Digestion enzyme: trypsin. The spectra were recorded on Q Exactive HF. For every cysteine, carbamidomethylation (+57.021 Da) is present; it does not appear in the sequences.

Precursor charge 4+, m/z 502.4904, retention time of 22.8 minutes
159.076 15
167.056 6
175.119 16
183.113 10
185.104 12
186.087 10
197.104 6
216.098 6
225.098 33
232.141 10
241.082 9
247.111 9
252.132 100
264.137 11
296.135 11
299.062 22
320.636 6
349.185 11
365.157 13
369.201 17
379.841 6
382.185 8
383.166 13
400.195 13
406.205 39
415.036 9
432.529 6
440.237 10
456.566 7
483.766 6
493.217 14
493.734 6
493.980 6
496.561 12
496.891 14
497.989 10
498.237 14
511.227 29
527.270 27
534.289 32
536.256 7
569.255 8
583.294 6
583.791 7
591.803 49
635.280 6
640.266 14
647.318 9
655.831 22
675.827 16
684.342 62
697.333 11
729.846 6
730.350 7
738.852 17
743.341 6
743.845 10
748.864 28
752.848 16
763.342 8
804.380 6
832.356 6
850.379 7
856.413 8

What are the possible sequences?
HSASQEGQDTIRGHPGSSR (99%)

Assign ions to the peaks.
159.08	int SA
175.12	y1
186.09	int GQ
197.10	a2
216.10	int SQ
225.10	b2
247.11	b5-H2O(2+)
252.13	y5(2+)
296.14	b3
320.64	b6(2+)
349.19	y3
365.16	b4-H2O
383.17	b4
406.21	y4
456.57	y13(3+)
483.77	y9(2+)
493.22	b5-H2O
497.99	precursor-H2O(4+)
498.24	precursor-NH3(4+)
511.23	b5
534.29	y10(2+)
583.29	y11-NH3(2+)
583.79	y11-NH3(2+) isotope
591.80	y11(2+)
640.27	b6
647.32	y12-NH3(2+)
655.83	y12(2+)
675.83	y13-NH3(2+)
684.34	y13(2+)
697.33	y7
743.85	b14-H2O(2+)
748.86	y14(2+)
752.85	b14(2+)
804.38	y15-NH3(2+)
856.41	y16(2+)